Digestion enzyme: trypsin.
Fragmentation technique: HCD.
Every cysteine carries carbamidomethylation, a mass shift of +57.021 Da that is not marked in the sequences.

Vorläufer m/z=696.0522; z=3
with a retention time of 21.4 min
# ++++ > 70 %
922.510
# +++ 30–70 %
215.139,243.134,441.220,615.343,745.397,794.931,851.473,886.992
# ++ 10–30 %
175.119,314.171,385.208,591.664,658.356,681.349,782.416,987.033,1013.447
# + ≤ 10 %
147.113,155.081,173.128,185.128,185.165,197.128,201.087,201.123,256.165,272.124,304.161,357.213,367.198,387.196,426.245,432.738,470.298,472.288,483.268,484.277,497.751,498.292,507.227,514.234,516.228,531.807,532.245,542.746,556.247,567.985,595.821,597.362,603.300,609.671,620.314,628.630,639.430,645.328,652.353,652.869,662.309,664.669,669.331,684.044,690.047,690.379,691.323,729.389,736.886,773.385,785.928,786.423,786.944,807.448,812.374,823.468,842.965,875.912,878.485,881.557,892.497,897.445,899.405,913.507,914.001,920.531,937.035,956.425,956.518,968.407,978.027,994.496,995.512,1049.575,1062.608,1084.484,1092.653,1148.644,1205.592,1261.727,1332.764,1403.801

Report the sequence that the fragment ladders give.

Charge 3+ and m/z 696.0522 put the neutral mass of the precursor at 2085.135 Da.

Reading from the C-terminal end, the y series starts at water plus a proton (19.018):
y1 175.119: +156.101 = R
y2 304.161: +129.042 = E
y3 441.220: +137.059 = H
y4 556.247: +115.027 = D
y5 669.331: +113.084 = L/I
y6 782.416: +113.085 = L/I
y7 897.445: +115.029 = D
y8 994.496: +97.051 = P
y10 1205.592: +211.096 = a gap, perhaps N + P
Subtract the last y ion from the whole peptide (MH+): 880.55 = residues not identified by this step

Reading the b ions from the N-terminus, with a proton (1.007) as the start:
b2 243.134: +242.127 = a gap, perhaps E + L/I, or K + N
b3 314.171: +71.037 = A
b4 385.208: +71.037 = A
b5 498.292: +113.084 = L/I
b6 597.362: +99.070 = V
b8 881.557: +284.195 = a gap, perhaps K + R
b10 1092.653: +211.096 = a gap, perhaps N + P

Partial sequence: <242.127>AALV<284.195><211.096>PDLLDHER. Leu and Ile weigh the same, so both are written L.

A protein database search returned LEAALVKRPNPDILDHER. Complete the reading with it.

242.127: LE, 242.127 by calculation
284.195: KR, 284.196 by calculation
211.096: PN, 211.096 by calculation
Its calculated mass is 2085.133 Da, and the precursor gives 2085.135.

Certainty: confident
Fragment annotation:
  175.119 y1
  185.128 int AL
  201.087 int EA
  215.139 a2
  243.134 b2
  256.165 int AAL
  272.124 int EAA
  304.161 y2
  314.171 b3
  357.213 a4
  367.198 b4-H2O
  385.208 b4
  441.220 y3
  470.298 a5
  497.751 y8++
  498.292 b5
  556.247 y4
  591.664 y15+++
  597.362 b6
  603.300 y10++
  615.343 y16+++
  652.869 b12++
  658.356 y17+++
  669.331 y5
  681.349 y11++
  690.047 precursor-H2O+++
  690.379 precursor-NH3+++
  736.886 y12-NH3++
  745.397 y12++
  782.416 y6
  785.928 y13-H2O++
  786.423 y13-NH3++
  794.931 y13++
  823.468 b15++
  842.965 y14-NH3++
  851.473 y14++
  878.485 y15-NH3++
  881.557 b8
  886.992 y15++
  897.445 y7
  913.507 y16-H2O++
  914.001 y16-NH3++
  922.510 y16++
  956.518 b17++
  978.027 y17-H2O++
  987.033 y17++
  994.496 y8
  1092.653 b10
  1205.592 y10